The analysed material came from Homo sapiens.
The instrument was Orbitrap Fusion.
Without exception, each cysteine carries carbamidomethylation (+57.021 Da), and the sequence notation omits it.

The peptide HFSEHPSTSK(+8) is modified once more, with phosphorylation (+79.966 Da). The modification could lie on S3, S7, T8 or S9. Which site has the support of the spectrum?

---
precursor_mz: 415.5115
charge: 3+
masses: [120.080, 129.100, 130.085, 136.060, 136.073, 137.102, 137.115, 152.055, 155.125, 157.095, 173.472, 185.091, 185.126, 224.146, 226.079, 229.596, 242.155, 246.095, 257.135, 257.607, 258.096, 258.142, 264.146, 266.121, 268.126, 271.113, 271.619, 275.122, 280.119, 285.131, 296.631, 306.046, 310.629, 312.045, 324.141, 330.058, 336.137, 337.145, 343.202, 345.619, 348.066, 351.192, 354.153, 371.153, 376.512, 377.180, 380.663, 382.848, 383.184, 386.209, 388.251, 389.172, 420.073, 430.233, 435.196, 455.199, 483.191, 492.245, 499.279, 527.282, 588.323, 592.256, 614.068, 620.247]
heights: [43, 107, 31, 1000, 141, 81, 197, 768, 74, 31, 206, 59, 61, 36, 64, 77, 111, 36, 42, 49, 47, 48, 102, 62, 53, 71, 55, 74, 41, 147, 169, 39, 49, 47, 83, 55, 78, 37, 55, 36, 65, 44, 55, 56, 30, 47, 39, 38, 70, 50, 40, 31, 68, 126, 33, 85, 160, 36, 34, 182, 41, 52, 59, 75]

The modified residue is S3: HFS(ph)EHPSTSK(+8). Modification at S3 explains y5++ at 264.146, y4 at 430.233 and y5 at 527.282; modification at S7 does not. What is seen for y5++ at 264.146, y4 at 430.233 and y5 at 527.282 fits S3 and does not fit T8. The modification must be on S3, not on S9, to fit y2 at 242.155, y4 at 430.233 and y5 at 527.282.

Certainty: 99%
Fragment ions: 155.125 y1 | 242.155 y2 | 343.202 y3 | 430.233 y4 | 527.282 y5 | 264.146 y5++ | 285.131 b2 | 137.115 y1-H2O | 224.146 y2-H2O | 354.153 b3-H3PO4 | 483.191 b4-H3PO4 | 620.247 b5-H3PO4 | 310.629 b5-H3PO4++ | 257.135 a2 | 382.848 precursor-H3PO4+++ | 120.080 immonium F